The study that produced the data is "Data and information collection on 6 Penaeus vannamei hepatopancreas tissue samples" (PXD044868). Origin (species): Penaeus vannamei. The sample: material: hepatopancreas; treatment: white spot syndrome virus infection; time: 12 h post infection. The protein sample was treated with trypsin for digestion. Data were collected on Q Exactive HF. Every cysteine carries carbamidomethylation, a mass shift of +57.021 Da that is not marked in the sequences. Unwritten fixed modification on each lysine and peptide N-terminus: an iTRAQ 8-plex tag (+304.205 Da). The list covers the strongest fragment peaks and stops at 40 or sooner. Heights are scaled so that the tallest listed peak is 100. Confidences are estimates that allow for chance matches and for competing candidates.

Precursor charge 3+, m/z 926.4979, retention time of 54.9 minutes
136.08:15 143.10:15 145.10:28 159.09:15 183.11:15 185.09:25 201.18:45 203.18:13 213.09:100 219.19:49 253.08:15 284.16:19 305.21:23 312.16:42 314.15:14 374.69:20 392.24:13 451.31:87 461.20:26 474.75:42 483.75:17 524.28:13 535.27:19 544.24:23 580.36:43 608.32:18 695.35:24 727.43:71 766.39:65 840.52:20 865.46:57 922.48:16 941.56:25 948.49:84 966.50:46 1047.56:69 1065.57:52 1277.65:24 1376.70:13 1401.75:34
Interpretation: SSESAVTVPDVPSFETLFEK (confidence 99%)
Mods: only the fixed ones | Calculated monoisotopic mass: 2776.4632 Da | Precursor error: +3.1 ppm | Intensity explained: 71% | Neutral mass: 2776.472 Da | Order not shown by the fragments: S2-E3, P9-D10, P12-E15
Fragment assignments:
* 185.09 = int. PS
* 213.09 = int. PD
* 284.16 = int. VPS
* 312.16 = int. VPD
* 392.24 = b1
* 451.31 = y1
* 461.20 = int. PSFE
* 580.36 = y2
* 608.32 = b3
* 695.35 = b4
* 727.43 = y3
* 766.39 = b5
* 840.52 = y4
* 865.46 = b6
* 941.56 = y5
* 948.49 = b7-H2O
* 966.50 = b7
* 1047.56 = b8-H2O
* 1065.57 = b8
* 1277.65 = b10
* 1376.70 = b11
* 1401.75 = y9